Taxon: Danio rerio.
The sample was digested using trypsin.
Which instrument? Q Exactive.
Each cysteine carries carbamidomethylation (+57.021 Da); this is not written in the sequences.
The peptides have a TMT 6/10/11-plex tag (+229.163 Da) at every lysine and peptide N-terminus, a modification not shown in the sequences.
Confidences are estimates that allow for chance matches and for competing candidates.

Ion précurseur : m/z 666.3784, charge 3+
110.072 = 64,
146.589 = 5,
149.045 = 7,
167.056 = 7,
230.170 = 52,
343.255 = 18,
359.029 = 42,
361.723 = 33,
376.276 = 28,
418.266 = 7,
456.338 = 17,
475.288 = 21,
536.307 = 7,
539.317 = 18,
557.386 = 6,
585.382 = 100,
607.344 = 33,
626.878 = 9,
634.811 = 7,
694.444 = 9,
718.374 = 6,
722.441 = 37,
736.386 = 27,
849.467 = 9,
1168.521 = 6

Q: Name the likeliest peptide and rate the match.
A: IIEHLNQALEACK
How sure: very strong

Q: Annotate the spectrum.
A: H immonium (110.072); cleaved tag (230.170); b1 (343.255); b4(2+) (361.723); y1 (376.276); b5(2+) (418.266); b2 (456.338); b6(2+) (475.288); y2 (536.307); b7(2+) (539.317); a3 (557.386); b3 (585.382); y3 (607.344); a4 (694.444); y4-18 (718.374); b4 (722.441); y4 (736.386); y5 (849.467)

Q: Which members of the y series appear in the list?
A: y1, y2, y3, y4 and y5.